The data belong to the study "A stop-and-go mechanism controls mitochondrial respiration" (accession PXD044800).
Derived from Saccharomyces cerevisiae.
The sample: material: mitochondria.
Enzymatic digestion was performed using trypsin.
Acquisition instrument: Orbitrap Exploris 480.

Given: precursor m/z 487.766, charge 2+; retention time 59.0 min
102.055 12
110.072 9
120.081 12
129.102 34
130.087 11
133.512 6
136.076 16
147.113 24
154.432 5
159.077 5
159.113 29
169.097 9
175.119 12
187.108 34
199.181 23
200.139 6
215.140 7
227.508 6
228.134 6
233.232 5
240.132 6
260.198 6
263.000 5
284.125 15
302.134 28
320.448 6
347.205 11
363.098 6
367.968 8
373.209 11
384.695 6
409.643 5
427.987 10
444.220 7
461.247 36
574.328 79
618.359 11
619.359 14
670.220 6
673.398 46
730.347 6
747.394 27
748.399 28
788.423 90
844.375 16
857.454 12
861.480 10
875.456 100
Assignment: VSDVLNASR(me) (55%)
Observed mass: 973.517 Da
Explained peaks:
mz,ion
347.21,y3
461.25,y4
574.33,y5
673.40,y6
788.42,y7
875.46,y8
187.11,b2
302.13,b3
444.22,y4-NH3
857.45,y8-H2O
169.10,b2-H2O
284.13,b3-H2O
159.11,a2
159.08,internal AS
200.14,internal LN-CO
228.13,internal LN